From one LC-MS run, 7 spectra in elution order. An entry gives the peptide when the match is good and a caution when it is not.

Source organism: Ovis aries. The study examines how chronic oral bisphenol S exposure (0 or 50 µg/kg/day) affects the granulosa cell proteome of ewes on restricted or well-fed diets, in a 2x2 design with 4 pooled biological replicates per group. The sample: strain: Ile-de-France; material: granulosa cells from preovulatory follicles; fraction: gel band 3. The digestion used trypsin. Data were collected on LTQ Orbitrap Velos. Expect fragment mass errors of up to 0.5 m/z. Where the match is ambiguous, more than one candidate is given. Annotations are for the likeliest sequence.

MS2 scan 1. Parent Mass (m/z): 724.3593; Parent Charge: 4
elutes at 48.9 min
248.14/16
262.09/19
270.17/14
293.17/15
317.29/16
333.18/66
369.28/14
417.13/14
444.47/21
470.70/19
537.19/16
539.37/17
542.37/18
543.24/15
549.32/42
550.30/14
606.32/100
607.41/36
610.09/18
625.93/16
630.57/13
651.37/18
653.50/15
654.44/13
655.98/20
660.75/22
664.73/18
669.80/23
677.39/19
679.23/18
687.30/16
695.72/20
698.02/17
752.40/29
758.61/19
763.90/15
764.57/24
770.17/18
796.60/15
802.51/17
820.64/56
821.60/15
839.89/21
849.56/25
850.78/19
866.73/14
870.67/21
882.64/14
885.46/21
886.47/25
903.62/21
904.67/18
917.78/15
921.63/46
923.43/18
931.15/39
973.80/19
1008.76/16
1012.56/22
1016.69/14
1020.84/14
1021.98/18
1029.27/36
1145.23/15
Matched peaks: 333.18 is y2 +WK; 549.32 is y4 +SE; 606.32 is y5 +G; 820.64 is y7 +LT; 921.63 is y8 +T; 802.51 is b7; 610.09 is b11(2+); 849.56 is b16(2+); 931.15 is b17(2+) +Y; 1145.23 is b21(2+); 1029.27 is b19-H2O(2+); 550.30 is y4 isotope; 607.41 is y5 isotope; 821.60 is y7 isotope
Putative peptide: TTQASK[+57.0215]QSNSKYAASSYLTLTGSEWK [outside chance]; alternatively [+57.0215]-TTQASKQSNSKYAASSYLTLTGSEWK [outside chance]
The doubt is over which residue is modified.

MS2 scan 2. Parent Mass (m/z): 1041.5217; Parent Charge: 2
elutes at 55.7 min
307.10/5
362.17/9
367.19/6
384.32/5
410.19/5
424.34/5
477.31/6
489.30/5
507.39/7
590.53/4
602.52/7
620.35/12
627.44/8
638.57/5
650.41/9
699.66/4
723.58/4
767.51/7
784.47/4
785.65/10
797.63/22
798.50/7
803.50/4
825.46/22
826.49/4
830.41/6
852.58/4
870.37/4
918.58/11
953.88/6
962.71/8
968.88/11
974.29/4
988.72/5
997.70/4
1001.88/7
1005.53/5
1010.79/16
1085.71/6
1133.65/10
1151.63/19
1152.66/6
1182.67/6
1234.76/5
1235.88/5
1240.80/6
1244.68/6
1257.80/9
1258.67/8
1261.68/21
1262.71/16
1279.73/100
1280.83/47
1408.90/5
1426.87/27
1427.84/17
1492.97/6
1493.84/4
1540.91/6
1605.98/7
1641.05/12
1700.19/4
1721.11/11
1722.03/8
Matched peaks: 362.17 is y3 +TNK; 477.31 is y4 +D; 590.53 is y5 +L; 1085.71 is y9; 1182.67 is y10 +P; 1279.73 is y11 +P; 1426.87 is y12 +F; 1641.05 is y14 +TL; 962.71 is y17(2+) +PSV; 803.50 is b8; 997.70 is b10 +PP; 1492.97 is b14; 1605.98 is b15 +L; 1721.11 is b16 +D; 968.88 is b18(2+) +TN; 852.58 is y7-H2O; 1261.68 is y11-H2O; 1408.90 is y12-H2O; 424.34 is b5-H2O; 638.57 is b7-H2O; 785.65 is b8-H2O; 1262.71 is y11-H2O isotope; 1280.83 is y11 isotope; 1427.84 is y12 isotope; 1493.84 is b14 isotope; 1722.03 is b16 isotope
Putative peptide: SAPSVTLFPPSKEELDTNK + a sodium ion in place of a proton (+21.982 Da) (site open) [probable]
Source protein: Ig-like domain-containing protein (JEQ12_007521, A0A836CU14); Protein's organism: Ovis aries

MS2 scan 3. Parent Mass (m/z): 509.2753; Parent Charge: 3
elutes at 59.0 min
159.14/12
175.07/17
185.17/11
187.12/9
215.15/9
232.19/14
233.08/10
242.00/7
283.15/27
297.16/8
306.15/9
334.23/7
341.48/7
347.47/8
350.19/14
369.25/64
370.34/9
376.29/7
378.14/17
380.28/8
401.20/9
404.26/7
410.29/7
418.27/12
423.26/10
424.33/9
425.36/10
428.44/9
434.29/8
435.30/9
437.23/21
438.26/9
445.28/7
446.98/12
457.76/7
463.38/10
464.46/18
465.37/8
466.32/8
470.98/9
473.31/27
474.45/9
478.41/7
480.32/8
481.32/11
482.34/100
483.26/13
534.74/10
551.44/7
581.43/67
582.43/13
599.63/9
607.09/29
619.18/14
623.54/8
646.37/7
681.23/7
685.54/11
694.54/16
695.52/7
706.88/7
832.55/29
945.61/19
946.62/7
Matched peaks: 232.19 is y2 +GR; 369.25 is y3 +H; 482.34 is y4 +I; 581.43 is y5 +V; 694.54 is y6 +L; 619.18 is y10(2+); 418.27 is b4; 646.37 is b6 +DI; 832.55 is b7 +W; 945.61 is b8 +L; 473.31 is b8(2+); 215.15 is y2-NH3; 401.20 is b4-NH3; 175.07 is y1 or a2; 185.17 is b2-H2O or y3(2+); 159.14 is Imm-W; 370.34 is y3 isotope; 483.26 is y4 isotope; 582.43 is y5 isotope; 695.52 is y6 isotope; 946.62 is b8 isotope
Putative peptide: N[+0.9840]SSKDIWLVIHGR [probable]
Bonds covered: 8 of 12

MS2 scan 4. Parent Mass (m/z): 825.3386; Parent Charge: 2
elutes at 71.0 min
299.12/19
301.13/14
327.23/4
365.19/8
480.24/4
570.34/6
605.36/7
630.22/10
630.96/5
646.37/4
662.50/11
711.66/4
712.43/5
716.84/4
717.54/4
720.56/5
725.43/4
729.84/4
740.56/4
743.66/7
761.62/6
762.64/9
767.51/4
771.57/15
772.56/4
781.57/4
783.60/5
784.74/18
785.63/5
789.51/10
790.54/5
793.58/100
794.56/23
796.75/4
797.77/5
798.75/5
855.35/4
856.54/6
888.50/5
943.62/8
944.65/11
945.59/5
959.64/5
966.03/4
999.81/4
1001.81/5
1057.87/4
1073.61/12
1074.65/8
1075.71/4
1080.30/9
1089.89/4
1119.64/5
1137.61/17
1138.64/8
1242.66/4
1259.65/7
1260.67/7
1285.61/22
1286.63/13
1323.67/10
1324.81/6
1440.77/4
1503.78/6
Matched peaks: -
Putative peptide: unassigned

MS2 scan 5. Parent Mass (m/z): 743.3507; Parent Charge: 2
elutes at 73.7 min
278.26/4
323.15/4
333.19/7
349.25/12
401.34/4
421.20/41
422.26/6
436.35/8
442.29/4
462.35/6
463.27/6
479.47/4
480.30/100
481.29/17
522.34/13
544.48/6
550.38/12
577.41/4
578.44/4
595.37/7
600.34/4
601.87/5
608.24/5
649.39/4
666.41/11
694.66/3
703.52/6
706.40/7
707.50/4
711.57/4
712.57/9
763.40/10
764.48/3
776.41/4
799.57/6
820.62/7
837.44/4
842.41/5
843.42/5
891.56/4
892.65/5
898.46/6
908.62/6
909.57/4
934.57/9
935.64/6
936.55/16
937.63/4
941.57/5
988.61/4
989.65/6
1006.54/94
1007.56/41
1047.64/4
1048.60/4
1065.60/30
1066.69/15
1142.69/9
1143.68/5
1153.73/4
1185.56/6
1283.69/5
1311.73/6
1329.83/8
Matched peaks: 333.19 is y3 +TGR; 480.30 is y4 +F; 595.37 is y5 +D; 837.44 is y7 +NQ; 936.55 is y8 +V; 1065.60 is y9 +E; 601.87 is y10(2+) +D[+21.9819]; 421.20 is b4; 550.38 is b5 +E; 649.39 is b6 +V; 763.40 is b7 +N; 891.56 is b8 +Q; 1006.54 is b9 +D; 1153.73 is b10 +F; 1311.73 is b12 +TG; 462.35 is y4-H2O; 463.27 is y4-NH3; 577.41 is y5-H2O; 706.40 is y6-NH3; 1047.64 is y9-H2O; 1185.56 is y10-NH3; 988.61 is b9-H2O; 522.34 is a5; 1283.69 is a12; 422.26 is b4 isotope; 481.29 is y4 isotope; 707.50 is y6-NH3 isotope; 764.48 is b7 isotope; 937.63 is y8 isotope; 1007.56 is b9 isotope; 1066.69 is y9 isotope
Putative peptide: GLIDEVNQDFTGR with a sodium ion in place of a proton (+21.982 Da) (unlocalised) [probable]

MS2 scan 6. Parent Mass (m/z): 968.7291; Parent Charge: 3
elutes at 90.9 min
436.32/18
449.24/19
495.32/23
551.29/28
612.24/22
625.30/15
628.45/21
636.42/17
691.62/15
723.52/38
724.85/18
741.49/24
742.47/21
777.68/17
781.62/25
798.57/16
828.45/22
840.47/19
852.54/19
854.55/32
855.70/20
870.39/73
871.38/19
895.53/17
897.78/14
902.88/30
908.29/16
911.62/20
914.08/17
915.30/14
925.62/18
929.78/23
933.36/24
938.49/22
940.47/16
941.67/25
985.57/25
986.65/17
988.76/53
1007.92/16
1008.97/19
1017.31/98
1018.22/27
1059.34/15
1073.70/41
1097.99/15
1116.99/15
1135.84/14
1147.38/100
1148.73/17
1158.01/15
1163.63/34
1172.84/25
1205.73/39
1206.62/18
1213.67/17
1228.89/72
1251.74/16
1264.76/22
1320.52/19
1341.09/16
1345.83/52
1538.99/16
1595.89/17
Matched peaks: -
Putative peptide: unknown

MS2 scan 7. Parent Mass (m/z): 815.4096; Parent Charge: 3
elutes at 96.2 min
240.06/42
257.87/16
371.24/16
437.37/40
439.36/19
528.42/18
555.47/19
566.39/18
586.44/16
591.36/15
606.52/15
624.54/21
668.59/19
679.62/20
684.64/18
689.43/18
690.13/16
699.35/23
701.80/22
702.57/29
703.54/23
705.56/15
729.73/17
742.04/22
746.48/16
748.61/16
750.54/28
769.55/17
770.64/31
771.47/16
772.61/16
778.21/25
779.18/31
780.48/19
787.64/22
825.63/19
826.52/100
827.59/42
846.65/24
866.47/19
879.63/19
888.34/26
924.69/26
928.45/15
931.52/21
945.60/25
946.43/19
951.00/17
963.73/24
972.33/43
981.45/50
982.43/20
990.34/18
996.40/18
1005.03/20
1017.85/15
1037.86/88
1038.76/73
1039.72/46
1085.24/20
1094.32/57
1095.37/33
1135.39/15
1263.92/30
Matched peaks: 437.37 is y3 +YVR; 566.39 is y4 +E; 679.62 is y5 +L; 826.52 is y6 +F; 1263.92 is y11; 945.60 is y16(2+); 981.45 is y17(2+) +A; 1037.86 is y18(2+) +L; 1094.32 is y19(2+) +L; 371.24 is b4; 555.47 is b6 +LA; 591.36 is b11(2+); 668.59 is b13(2+) +PG; 827.59 is y6 isotope
Putative peptide: GTVLLADNVIFPGAPDFLEYVR and a calcium ion in place of two protons (+37.947 Da), position not fixed by the fragments [probable]